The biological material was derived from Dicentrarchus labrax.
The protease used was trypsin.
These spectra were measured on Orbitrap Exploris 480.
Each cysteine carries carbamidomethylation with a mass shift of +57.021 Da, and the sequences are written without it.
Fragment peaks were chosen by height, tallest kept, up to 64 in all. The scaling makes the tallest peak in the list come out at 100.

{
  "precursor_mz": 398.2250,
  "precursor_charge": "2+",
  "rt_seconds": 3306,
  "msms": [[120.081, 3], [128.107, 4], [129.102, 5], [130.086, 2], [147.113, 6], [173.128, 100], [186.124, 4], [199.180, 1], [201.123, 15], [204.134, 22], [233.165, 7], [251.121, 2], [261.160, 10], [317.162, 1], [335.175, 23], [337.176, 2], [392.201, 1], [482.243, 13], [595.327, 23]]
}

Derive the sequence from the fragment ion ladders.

Precursor (2+) at m/z 398.2250: neutral mass 794.435 Da.

Reading the y ions from the C-terminus, with water plus a proton (19.018) as the start:
y1 147.113: +128.095 = K
y2 204.134: +57.021 = G
y3 335.175: +131.041 = M
y4 482.243: +147.068 = F
y5 595.327: +113.084 = L/I
MH+ exceeds the last y ion by 200.12, corresponding to tentatively L/I + S, or T + V, order unknown

Combined: [200.12]LFMGK. These steps give only the mass of each gap. L is written for L/I.

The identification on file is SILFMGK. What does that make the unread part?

SI weighs 200.116, for the gap of 200.12.
The peptide's calculated mass is 794.436 Da.

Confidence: 99%
Assignments: 147.113 -> y_1, 204.134 -> y_2, 335.175 -> y_3, 482.243 -> y_4, 595.327 -> y_5, 201.123 -> b_2, 129.102 -> y_1-H2O, 130.086 -> y_1-NH3, 186.124 -> y_2-H2O, 317.162 -> y_3-H2O, 173.128 -> a_2, 233.165 -> int LF-CO, 261.160 -> int LF, 392.201 -> int LFM, 120.081 -> F immonium